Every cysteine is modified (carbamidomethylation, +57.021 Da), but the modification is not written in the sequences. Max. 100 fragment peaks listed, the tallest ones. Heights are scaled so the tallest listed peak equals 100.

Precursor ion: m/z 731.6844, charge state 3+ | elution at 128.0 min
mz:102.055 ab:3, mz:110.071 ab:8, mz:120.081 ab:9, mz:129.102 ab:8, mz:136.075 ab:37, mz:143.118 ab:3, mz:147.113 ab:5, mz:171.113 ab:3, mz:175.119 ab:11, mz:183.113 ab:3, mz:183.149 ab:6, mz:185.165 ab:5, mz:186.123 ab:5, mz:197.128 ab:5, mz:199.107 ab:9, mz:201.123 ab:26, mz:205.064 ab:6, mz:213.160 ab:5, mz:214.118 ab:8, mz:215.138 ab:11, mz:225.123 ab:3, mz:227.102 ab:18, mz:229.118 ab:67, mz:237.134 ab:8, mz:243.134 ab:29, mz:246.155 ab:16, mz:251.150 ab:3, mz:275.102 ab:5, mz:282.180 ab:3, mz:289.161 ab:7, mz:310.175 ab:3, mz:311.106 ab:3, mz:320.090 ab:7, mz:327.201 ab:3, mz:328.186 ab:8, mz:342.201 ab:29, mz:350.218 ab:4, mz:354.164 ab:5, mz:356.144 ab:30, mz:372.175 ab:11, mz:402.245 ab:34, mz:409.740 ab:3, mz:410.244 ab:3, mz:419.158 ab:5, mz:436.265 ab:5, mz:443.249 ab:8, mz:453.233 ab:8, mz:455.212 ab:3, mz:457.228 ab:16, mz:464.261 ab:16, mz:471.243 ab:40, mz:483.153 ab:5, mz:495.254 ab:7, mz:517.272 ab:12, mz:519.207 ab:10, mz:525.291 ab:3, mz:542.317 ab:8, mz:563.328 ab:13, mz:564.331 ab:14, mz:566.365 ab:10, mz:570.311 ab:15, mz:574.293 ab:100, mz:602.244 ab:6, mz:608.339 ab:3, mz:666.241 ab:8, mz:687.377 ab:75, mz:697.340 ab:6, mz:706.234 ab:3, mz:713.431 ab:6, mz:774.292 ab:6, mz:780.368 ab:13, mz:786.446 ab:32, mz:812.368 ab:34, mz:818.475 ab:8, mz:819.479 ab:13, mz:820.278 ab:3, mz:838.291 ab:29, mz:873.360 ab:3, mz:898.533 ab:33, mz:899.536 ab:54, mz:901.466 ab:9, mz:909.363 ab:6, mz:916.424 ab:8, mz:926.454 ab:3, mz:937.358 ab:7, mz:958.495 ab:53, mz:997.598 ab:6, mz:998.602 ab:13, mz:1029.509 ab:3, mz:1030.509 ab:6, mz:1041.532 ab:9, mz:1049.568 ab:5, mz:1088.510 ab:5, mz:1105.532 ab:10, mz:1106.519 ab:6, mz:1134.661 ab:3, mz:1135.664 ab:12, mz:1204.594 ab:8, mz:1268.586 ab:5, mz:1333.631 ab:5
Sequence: VEIEVPEEYM[Oxidation]GDVIGDINR
Match confidence: 99%
Elemental formula: C94H149N23O35S; Matched intensity: 66%; Bond coverage: 15 of 18; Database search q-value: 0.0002; Source protein: Elongation factor G (fusA, B9L7K0); Protein positions: 608-626; Residues the ladder does not order: V1-E2, P6-E8
Explained peaks:
- imm(E), 102.055
- imm(Y), 136.075
- IG-CO internal, 143.118
- IG internal, 171.113
- y1, 175.119
- VI-CO internal, 185.165
- VP internal, 197.128
- PE-CO internal, 199.107
- a2, 201.123
- M[Oxidation]G internal, 205.064
- VI internal, 213.160
- EI-CO internal, 215.138
- EI-H2O internal, 225.123
- PE internal, 227.102
- b2, 229.118
- EI internal, 243.134
- y2, 289.161
- YM[Oxidation] internal, 311.106
- M[Oxidation]GD internal, 320.090
- DVI internal, 328.186
- b3, 342.201
- EIE-H2O internal, 354.164
- PEE internal, 356.144
- EIE internal, 372.175
- y3, 402.245
- M[Oxidation]GDV internal, 419.158
- a4, 443.249
- b4-H2O, 453.233
- EVPE internal, 455.212
- b4, 471.243
- YM[Oxidation]GD internal, 483.153
- y4, 517.272
- PEEY internal, 519.207
- a5, 542.317
- b5, 570.311
- y5, 574.293
- PEEYM[Oxidation] internal, 666.241
- y6, 687.377
- y14-CH4SO^2, 780.368
- y7, 786.446
- y14^2, 812.368
- y8, 901.466
- y9, 958.495
- y10-CH4SO, 1041.532
- b9, 1088.510
- y10, 1105.532
- y11-CH4SO, 1204.594
- y11, 1268.586
- y12-CH4SO, 1333.631

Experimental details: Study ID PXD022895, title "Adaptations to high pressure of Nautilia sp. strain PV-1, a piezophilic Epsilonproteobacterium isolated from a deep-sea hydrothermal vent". The sample is from Nautilia sp. PV-1. Experimental condition: strain: PV-1; material: cells; genome: NZ_CP026530. The protease here was trypsin. The instrument in this experiment was Q Exactive HF.